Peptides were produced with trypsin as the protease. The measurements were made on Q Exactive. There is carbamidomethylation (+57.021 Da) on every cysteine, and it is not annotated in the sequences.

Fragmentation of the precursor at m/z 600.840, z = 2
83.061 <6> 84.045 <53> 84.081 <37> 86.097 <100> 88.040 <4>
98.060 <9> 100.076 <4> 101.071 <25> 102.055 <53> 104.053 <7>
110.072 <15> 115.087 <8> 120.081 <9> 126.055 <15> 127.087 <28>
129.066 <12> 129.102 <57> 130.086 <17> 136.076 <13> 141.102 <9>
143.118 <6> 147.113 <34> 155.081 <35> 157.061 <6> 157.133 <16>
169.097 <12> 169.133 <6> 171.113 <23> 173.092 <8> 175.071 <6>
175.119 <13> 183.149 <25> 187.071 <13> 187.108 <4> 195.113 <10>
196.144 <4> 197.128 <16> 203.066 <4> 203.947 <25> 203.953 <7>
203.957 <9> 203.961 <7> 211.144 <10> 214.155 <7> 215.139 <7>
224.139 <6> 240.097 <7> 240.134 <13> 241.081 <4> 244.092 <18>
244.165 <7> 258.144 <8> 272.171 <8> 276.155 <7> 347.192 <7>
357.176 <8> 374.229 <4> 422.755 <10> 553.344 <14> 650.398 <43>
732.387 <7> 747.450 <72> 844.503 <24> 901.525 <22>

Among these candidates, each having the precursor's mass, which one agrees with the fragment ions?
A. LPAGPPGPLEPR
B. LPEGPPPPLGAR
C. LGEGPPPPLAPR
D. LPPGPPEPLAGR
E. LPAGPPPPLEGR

LGEGPPPPLAPR, candidate C.

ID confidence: very high
Fragment annotation: 175.119 -> y1; 272.171 -> y2; 553.344 -> y5; 650.398 -> y6; 747.450 -> y7; 374.229 -> y7 2+; 844.503 -> y8; 422.755 -> y8 2+; 901.525 -> y9; 171.113 -> b2; 357.176 -> b4; 143.118 -> a2; 244.092 -> GEG internal; 84.045 -> immonium E-H2O; 86.097 -> immonium L/I; 102.055 -> immonium E